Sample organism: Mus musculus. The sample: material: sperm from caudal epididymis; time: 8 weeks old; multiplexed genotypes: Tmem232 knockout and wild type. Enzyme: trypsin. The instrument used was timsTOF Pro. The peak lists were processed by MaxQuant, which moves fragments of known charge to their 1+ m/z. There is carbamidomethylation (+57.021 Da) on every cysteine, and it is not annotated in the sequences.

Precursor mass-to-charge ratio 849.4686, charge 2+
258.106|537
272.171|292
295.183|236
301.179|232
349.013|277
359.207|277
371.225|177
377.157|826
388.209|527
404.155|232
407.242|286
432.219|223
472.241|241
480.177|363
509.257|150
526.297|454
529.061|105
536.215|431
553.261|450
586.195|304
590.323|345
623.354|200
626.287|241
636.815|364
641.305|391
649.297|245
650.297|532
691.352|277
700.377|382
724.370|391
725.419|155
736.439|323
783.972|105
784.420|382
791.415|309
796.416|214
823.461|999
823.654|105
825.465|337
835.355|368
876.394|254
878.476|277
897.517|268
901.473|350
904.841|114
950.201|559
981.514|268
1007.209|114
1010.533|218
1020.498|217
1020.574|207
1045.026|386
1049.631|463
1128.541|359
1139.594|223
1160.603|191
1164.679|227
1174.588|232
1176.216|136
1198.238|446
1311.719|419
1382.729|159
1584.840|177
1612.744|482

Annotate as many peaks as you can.
y4+ = 526.297, y6+ +PL = 736.439, y7+ +S = 823.461, y9+ +LL = 1049.631, y10+ +D = 1164.679, y11+ +F = 1311.719, y13+ +WS = 1584.840, b5+ = 649.297, y3-H2O+ = 371.225, y13-NH3++ = 784.420, a2+ = 272.171, a3+ = 359.207, internal-WSFD = 536.215

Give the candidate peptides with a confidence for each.
IWSFDLLSPLHELK, 0.99

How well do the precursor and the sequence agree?
m/z (calc) = 849.4667; error = +2.2 ppm.

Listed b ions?
b5.

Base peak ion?
Identity of m/z 823.461: y7+ - the last 7 residues (SPLHELK), charge 1+.

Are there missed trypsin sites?
Missed sites: 0.